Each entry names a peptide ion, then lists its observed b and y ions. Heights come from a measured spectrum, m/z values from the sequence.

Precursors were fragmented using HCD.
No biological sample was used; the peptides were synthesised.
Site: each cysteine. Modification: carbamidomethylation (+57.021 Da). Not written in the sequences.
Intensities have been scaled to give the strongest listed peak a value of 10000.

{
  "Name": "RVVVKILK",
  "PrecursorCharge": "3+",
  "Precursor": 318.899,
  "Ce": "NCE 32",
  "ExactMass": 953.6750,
  "peakList": [[147.113, 4500, "y1"], [251.192, 200, "y4++"], [256.177, 5498, "b2"], [260.197, 5298, "y2"], [348.250, 1500, "b6++"], [355.245, 10000, "b3"], [373.281, 2600, "y3"], [404.792, 200, "b7++"], [454.314, 4399, "b4"], [501.376, 1801, "y4"], [582.409, 3999, "b5"], [600.444, 400, "y5"], [695.493, 600, "b6"]]
}

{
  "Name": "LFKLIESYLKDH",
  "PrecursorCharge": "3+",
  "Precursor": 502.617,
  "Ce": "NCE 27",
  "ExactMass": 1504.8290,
  "peakList": [[156.077, 1300, "y1"], [256.645, 300, "y4++"], [261.160, 1200, "b2"], [271.104, 800, "y2"], [338.177, 600, "y5++"], [372.736, 300, "b6++"], [381.693, 2100, "y6++"], [389.255, 500, "b3"], [399.199, 1300, "y3"], [446.214, 700, "y7++"], [502.339, 900, "b4"], [502.756, 1801, "y8++"], [512.283, 2200, "y4"], [559.298, 3000, "y9++"], [615.423, 400, "b5"], [623.346, 10000, "y10++"], [675.346, 900, "y5"], [675.887, 400, "b11++"], [696.880, 4299, "y11++"], [744.465, 600, "b6"], [762.378, 1801, "y6"], [831.497, 700, "b7"], [891.421, 1400, "y7"], [994.561, 400, "b8"], [1004.505, 800, "y8"], [1107.645, 100, "b9"], [1117.589, 500, "y9"]]
}

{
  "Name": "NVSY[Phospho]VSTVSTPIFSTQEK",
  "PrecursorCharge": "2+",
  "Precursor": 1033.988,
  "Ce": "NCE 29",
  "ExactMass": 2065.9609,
  "peakList": [[147.113, 100, "y1"], [214.119, 2200, "b2"], [276.155, 200, "y2"], [301.151, 500, "b3"], [404.214, 300, "y3"], [505.262, 900, "y4"], [544.180, 2900, "b4"], [592.294, 2000, "y5"], [643.249, 3201, "b5"], [730.281, 700, "b6"], [739.362, 2000, "y6"], [831.328, 200, "b7"], [930.397, 600, "b8"], [949.499, 6401, "y8"], [1050.547, 2100, "y9"], [1137.579, 10000, "y10"], [1236.647, 2700, "y11"], [1337.695, 1700, "y12"], [1424.727, 4099, "y13"], [1523.795, 1400, "y14"], [1853.857, 200, "y16"]]
}